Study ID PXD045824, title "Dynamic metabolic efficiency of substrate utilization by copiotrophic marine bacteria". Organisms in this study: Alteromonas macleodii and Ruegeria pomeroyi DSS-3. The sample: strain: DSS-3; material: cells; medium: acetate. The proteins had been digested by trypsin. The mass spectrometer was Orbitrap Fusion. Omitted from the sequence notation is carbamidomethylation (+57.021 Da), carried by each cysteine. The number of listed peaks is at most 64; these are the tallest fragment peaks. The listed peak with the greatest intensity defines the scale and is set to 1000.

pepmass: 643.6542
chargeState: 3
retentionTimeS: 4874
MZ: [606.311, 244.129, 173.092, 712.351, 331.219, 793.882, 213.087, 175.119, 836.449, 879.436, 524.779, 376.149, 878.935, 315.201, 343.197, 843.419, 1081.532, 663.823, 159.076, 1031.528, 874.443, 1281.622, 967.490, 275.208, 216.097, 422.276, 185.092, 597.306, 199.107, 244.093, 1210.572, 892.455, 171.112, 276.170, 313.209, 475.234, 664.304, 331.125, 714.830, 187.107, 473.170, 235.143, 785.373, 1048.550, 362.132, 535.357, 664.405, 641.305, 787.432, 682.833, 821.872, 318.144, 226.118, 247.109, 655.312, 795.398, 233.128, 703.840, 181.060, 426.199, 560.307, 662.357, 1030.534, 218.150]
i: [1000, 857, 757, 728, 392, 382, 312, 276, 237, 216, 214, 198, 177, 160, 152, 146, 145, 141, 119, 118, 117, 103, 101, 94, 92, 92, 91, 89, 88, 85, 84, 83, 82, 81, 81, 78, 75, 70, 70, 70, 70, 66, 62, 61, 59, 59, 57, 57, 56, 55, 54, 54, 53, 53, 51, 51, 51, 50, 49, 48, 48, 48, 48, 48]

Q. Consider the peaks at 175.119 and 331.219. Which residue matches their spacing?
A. For a gap of 156.100, the match is arginine (R), with residue mass 156.101.

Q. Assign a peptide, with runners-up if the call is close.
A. TAAVYPDYPSVVYGDRR
P(correct): 99%

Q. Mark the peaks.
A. 175.119 -> y1 +R, 331.219 -> y2 +R, 1048.550 -> y9, 524.779 -> y9²⁺, 606.311 -> y10²⁺ +Y, 663.823 -> y11²⁺ +D, 712.351 -> y12²⁺ +P, 793.882 -> y13²⁺ +Y, 843.419 -> y14²⁺ +V, 878.935 -> y15²⁺ +A, 173.092 -> b2 +TA, 244.129 -> b3 +A, 343.197 -> b4 +V, 313.209 -> y2-H2O, 1030.534 -> y9-H2O, 1031.528 -> y9-NH3, 597.306 -> y10-H2O²⁺, 655.312 -> y11-NH3²⁺, 703.840 -> y12-NH3²⁺, 785.373 -> y13-NH3²⁺, 226.118 -> b3-H2O, 315.201 -> a4, 171.112 -> internal AV, 185.092 -> internal PS, 187.107 -> internal SV, 213.087 -> internal PD, 376.149 -> internal YPD, 879.436 -> y15²⁺ M+1
Likely also present: ASQDVM(ox)AENMGDELFKK (3+), giving 159.076 -> b2, 275.208 -> y2, 422.276 -> y3, 535.357 -> y4, 664.405 -> y5, 836.449 -> y7, 967.490 -> y8, 1081.532 -> y9, 1210.572 -> y10